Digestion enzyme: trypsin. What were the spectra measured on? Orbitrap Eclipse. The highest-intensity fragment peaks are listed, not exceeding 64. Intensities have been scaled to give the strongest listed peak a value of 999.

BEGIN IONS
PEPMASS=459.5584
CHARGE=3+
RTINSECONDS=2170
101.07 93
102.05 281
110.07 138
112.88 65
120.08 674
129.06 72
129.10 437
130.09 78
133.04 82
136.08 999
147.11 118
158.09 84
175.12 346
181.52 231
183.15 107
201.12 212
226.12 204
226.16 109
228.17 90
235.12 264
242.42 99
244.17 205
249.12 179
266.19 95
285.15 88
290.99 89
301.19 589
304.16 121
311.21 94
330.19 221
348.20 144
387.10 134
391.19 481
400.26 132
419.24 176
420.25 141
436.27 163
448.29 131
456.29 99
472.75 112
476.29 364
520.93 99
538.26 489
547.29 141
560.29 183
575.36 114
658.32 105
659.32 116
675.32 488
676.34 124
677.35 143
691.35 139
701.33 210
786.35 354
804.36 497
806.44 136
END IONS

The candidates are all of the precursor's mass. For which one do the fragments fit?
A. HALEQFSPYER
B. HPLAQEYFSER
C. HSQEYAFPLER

HPLAQEYFSER, option B. Counting the matched b and y ions gives 3 for A, 10 for B and 2 for C.

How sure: almost certain
Labelled peaks: y1 at 175.12, y2 at 304.16, y3 at 391.19, y4 at 538.26, y5 at 701.33, b2 at 235.12, b3 at 348.20, b4 at 419.24, b5 at 547.29, b6 at 676.34, y1-NH3 at 158.09, b3-H2O at 330.19, b6-NH3 at 659.32, Q immonium at 101.07, E immonium at 102.05, H immonium at 110.07, F immonium at 120.08, Y immonium at 136.08
Further peaks fit a co-eluting peptide: KVTFVEDC(cam)VGPK (3+, m/z 460.24): y1 at 147.11, b2 at 228.17, y2 at 244.17, y3 at 301.19, y4 at 400.26, b4 at 476.29, y5 at 560.29, b5 at 575.36, y6 at 675.32, y7 at 804.36